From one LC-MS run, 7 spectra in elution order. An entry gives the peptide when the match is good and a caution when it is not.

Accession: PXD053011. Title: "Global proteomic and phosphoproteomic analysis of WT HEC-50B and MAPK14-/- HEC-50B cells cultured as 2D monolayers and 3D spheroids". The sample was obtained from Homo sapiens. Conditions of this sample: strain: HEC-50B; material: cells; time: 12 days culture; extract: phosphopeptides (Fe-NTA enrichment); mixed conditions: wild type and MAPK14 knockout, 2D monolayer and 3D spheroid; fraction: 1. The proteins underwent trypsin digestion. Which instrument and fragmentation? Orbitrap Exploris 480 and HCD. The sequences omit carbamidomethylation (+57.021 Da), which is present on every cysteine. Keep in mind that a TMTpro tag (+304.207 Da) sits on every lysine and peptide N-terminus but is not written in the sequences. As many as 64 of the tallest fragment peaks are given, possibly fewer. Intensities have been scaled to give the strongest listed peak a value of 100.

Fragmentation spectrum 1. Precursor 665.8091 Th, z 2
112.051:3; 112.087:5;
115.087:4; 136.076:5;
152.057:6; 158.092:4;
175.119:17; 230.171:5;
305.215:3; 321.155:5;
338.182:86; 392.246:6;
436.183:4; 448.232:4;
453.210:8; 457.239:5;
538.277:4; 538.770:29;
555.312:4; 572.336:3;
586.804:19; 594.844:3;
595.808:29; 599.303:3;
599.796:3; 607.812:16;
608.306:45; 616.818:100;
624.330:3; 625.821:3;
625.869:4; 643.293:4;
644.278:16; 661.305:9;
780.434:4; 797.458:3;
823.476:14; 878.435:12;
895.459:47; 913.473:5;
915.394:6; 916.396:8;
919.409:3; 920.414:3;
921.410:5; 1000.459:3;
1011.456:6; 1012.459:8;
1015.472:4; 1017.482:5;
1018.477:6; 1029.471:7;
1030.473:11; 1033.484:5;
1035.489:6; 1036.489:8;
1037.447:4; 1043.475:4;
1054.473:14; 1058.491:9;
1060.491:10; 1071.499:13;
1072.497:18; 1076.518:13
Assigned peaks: {"175.119": "y1 +R", "338.182": "y2 +Y", "453.210": "y3 +D", "392.246": "b1 +S", "555.312": "b2 +Y", "158.092": "y1-17", "321.155": "y2-17", "436.183": "y3-17", "624.330": "b3-98", "780.434": "b4-98", "895.459": "b5-98", "448.232": "b5-98(2+)", "616.818": "precursor-98(2+)", "112.087": "imm(R-17)", "136.076": "imm(Y)", "305.215": "whole tag"}
Top candidate: SYS[+79.9663]RDYR
Conf.: 95%
Precursor mass error: -0.2 ppm
Intensity explained: 42%
Order taken from the database: S3-R4

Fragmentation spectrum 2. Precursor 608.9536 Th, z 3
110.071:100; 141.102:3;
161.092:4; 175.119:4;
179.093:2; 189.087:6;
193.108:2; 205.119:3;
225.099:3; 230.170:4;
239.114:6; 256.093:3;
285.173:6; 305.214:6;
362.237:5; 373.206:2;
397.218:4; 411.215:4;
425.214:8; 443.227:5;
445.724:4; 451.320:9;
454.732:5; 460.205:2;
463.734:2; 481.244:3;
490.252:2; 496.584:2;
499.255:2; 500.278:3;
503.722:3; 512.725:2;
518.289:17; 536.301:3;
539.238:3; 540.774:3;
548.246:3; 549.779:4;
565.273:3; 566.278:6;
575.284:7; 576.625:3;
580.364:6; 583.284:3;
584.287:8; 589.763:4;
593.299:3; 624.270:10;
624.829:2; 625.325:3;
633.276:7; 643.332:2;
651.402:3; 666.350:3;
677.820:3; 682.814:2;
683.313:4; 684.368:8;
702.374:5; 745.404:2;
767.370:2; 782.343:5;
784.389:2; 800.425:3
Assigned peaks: {"205.119": "y2 +SV", "443.227": "y4 +HT", "362.237": "b1 +G", "536.301": "b3 +SS", "512.725": "b7(2+)", "548.246": "b8(2+) +A", "425.214": "y4-18", "518.289": "b3-18", "702.374": "b5-98", "782.343": "b5-18", "460.205": "b6-18(2+)", "463.734": "b7-98(2+)", "503.722": "b7-18(2+)", "499.255": "b8-98(2+)", "539.238": "b8-18(2+)", "549.779": "b9-98(2+)", "589.763": "b9-18(2+)", "593.299": "b10-98(2+)", "633.276": "b10-18(2+)", "682.814": "b11-18(2+)", "161.092": "internal-TS-28", "189.087": "internal-TS", "225.099": "internal-HS", "239.114": "internal-HT", "110.071": "imm(H)", "305.214": "whole tag"}
Top candidate: GSSPS[+79.9663]HSATSVHTSV
Conf.: 45%
Runners-up: GSS[+79.9663]PSHSATSVHTSV, 30%; GSSPSHS[+79.9663]ATSVHTSV, 15%; GS[+79.9663]SPSHSATSVHTSV, 5%

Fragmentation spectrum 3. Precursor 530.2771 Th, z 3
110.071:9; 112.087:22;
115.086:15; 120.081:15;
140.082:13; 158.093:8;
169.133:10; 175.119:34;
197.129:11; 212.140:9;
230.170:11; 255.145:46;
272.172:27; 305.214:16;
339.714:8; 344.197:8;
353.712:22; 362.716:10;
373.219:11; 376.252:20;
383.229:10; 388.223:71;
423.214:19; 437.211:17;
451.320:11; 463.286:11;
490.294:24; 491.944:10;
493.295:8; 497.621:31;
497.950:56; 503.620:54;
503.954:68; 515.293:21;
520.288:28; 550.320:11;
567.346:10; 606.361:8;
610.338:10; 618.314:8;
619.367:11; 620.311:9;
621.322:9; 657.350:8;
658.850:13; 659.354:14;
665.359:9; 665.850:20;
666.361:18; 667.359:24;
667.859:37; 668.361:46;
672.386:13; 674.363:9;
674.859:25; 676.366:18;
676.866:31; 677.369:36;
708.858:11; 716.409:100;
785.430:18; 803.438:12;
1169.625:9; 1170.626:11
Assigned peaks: {"175.119": "y1 +R", "272.172": "y2 +P", "373.219": "y3 +T", "520.288": "y4 +F", "716.409": "y6 +PV", "376.252": "b1 +A", "463.286": "b2 +S", "550.320": "b3 +S", "353.712": "b4(2+) +R", "437.211": "b5(2+) +S[+79.9663]", "158.093": "y1-17", "255.145": "y2-17", "785.430": "y7-98", "388.223": "b5-98(2+)", "610.338": "b9-98(2+)", "497.621": "precursor-98(3+)", "344.197": "internal-PVF", "112.087": "imm(R-17)", "120.081": "imm(F)", "305.214": "whole tag"}
Top candidate: ASSRS[+79.9663]PVFTPR
Conf.: 98%
Precursor mass error: -0.0 ppm
Intensity explained: 40%
Order taken from the database: P6-V7

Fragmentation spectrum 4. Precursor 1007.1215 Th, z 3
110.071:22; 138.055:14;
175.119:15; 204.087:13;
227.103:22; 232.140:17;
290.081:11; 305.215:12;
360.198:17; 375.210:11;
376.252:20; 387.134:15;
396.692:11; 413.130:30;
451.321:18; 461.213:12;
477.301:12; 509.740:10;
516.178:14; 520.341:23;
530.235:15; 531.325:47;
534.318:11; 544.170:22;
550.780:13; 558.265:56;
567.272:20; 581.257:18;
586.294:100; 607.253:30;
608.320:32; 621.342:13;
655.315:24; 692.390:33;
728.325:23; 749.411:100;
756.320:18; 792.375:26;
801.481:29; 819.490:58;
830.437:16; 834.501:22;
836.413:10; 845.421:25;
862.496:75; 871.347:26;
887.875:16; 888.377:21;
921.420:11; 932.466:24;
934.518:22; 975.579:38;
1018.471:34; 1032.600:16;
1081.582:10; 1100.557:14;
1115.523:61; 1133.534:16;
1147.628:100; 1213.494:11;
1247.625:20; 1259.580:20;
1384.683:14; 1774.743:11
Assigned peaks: {"175.119": "y1 +R", "232.140": "y2 +G", "360.198": "y3 +Q", "586.294": "y5 +PE", "1213.494": "y10", "607.253": "y10(2+)", "376.252": "b1 +A", "477.301": "b2 +T", "534.318": "b3 +G", "692.390": "b5 +SA", "749.411": "b6 +G", "862.496": "b7 +L", "975.579": "b8 +L", "1032.600": "b9 +G", "1147.628": "b10 +D", "655.315": "y6-98", "792.375": "y7-98", "396.692": "y7-98(2+)", "921.420": "y8-98", "461.213": "y8-98(2+)", "1018.471": "y9-98", "509.740": "y9-98(2+)", "1115.523": "y10-98", "558.265": "y10-98(2+)", "1259.580": "y12-98", "1774.743": "y16-98", "887.875": "y16-98(2+)", "834.501": "a7", "227.103": "internal-PE", "290.081": "internal-EC", "387.134": "internal-PEC", "516.178": "internal-PECE", "110.071": "imm(H)", "305.215": "whole tag", "888.377": "y16-98(2+) 13C"}
Top candidate: ATGSAGLLGDPECEGSPPEHS[+79.9663]PEQGR
Conf.: 99%
Precursor mass error: +2.5 ppm
Intensity explained: 63%
Order taken from the database: S4-A5, P11-S16, P17-S21, P22-E23

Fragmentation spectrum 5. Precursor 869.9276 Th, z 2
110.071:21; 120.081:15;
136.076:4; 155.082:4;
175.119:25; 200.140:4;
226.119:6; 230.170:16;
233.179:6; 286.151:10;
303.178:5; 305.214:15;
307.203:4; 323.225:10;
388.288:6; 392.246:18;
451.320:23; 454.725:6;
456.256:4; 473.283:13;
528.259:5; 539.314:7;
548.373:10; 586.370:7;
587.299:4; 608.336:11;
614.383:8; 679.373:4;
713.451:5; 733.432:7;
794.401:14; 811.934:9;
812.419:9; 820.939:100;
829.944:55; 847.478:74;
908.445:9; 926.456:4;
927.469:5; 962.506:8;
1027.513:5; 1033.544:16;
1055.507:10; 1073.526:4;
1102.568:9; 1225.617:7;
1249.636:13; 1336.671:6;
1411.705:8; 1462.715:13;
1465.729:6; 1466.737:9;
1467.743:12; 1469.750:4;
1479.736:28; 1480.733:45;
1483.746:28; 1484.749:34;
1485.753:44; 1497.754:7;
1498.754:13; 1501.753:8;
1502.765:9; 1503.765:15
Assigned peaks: {"175.119": "y1 +R", "303.178": "y2 +Q", "473.283": "y4 +GI", "586.370": "y5 +I", "733.432": "y6 +F", "847.478": "y7 +N", "962.506": "y8 +D", "1033.544": "y9 +A", "392.246": "b1 +S", "539.314": "b2 +F", "286.151": "y2-17", "456.256": "y4-17", "1102.568": "y10-98", "1249.636": "y11-98", "608.336": "b3-98", "679.373": "b4-98", "794.401": "b5-98", "908.445": "b6-98", "1055.507": "b7-98", "1225.617": "b9-98", "820.939": "precursor-98(2+)", "120.081": "imm(F)", "305.214": "whole tag"}
Top candidate: SFS[+79.9663]ADNFIGIQR
Conf.: 99%
Precursor mass error: -0.3 ppm
Intensity explained: 43%
Order taken from the database: G9-I10

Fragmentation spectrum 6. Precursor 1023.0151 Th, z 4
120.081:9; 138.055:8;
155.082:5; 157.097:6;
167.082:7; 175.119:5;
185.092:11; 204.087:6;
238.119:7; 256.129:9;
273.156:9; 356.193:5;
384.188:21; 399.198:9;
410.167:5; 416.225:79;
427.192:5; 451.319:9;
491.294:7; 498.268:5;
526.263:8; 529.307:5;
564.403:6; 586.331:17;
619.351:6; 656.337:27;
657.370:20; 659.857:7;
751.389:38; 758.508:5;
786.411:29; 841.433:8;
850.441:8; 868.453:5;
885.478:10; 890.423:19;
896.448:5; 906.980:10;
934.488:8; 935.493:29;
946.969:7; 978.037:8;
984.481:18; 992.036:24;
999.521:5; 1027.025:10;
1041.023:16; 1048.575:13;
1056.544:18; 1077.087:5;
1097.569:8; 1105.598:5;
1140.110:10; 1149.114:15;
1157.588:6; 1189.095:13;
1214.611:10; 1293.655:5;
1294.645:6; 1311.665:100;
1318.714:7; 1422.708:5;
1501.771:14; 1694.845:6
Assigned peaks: {"175.119": "y1 +R", "416.225": "y4 +PSG", "529.307": "y5 +I", "586.331": "y6 +G", "657.370": "y7 +A", "786.411": "y8 +E", "885.478": "y9 +V", "999.521": "y10 +N", "1056.544": "y11 +G", "1157.588": "y12 +T", "1214.611": "y13 +G", "1311.665": "y14 +P", "656.337": "y14(2+)", "1694.845": "y18", "491.294": "b1 +W", "619.351": "b2 +Q", "934.488": "b5 +LSD", "1318.714": "b8 +RVE", "659.857": "b8(2+)", "984.481": "b15(2+)", "1041.023": "b16(2+) +L", "1097.569": "b17(2+) +L", "399.198": "y4-17", "868.453": "y9-17", "1293.655": "y14-18", "1294.645": "y14-17", "1422.708": "y15-17", "1501.771": "b11-98", "751.389": "b11-98(2+)", "850.441": "b13-98(2+)", "890.423": "b13-18(2+)", "906.980": "b14-98(2+)", "946.969": "b14-18(2+)", "935.493": "b15-98(2+)", "992.036": "b16-98(2+)", "1048.575": "b17-98(2+)", "1077.087": "b18-98(2+)", "1105.598": "b19-98(2+)", "1149.114": "b20-98(2+)", "1189.095": "b20-18(2+)", "155.082": "internal-PG", "157.097": "internal-SP-28", "167.082": "internal-SP-18", "185.092": "internal-SP", "238.119": "internal-PSA-18", "256.129": "internal-PSA", "384.188": "internal-PSAQ", "427.192": "internal-PGTGN", "526.263": "internal-PGTGNV"}
Top candidate: WQLSDRVEGGS[+79.9663]PTLGLLGGSPSAQPGTGNVEAGIPSGR
Conf.: 99%
Precursor mass error: +0.6 ppm
Intensity explained: 87%
Order taken from the database: L3-D5, R6-E8, G9-G15, G18-S20, P21-Q24, P35-G37

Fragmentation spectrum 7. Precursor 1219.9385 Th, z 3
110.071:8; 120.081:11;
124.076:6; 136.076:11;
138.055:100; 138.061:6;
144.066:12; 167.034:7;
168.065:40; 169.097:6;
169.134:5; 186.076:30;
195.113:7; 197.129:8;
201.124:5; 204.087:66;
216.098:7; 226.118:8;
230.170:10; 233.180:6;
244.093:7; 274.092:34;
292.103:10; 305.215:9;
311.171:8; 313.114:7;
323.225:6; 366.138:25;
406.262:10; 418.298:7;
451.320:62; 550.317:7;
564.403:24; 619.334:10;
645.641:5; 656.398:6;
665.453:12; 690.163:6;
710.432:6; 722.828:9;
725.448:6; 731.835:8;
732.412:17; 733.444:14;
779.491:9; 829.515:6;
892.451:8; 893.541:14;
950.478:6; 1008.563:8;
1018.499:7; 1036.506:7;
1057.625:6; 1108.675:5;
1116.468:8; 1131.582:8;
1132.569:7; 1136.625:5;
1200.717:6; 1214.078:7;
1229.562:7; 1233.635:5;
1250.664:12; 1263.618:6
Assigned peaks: {"451.320": "y1 +K", "564.403": "y2 +L", "665.453": "y3 +T", "779.491": "y4 +N", "893.541": "y5 +N", "1008.563": "y6 +D", "1136.625": "y7 +Q", "1250.664": "y8 +N", "406.262": "b1 +T", "550.317": "b3 +GS", "1233.635": "y8-17", "619.334": "b4-98", "892.451": "b6-98", "1036.506": "b8-98", "1116.468": "b8-18", "1229.562": "b9-18", "120.081": "imm(F)", "305.215": "whole tag"}
Top candidate: TGSS[+79.9663]ICGSLNTLQDSLEFINQDNNTLK
Conf.: 95%
Precursor mass error: +1.3 ppm
Intensity explained: 28%
Order taken from the database: G2-S3, S4-I19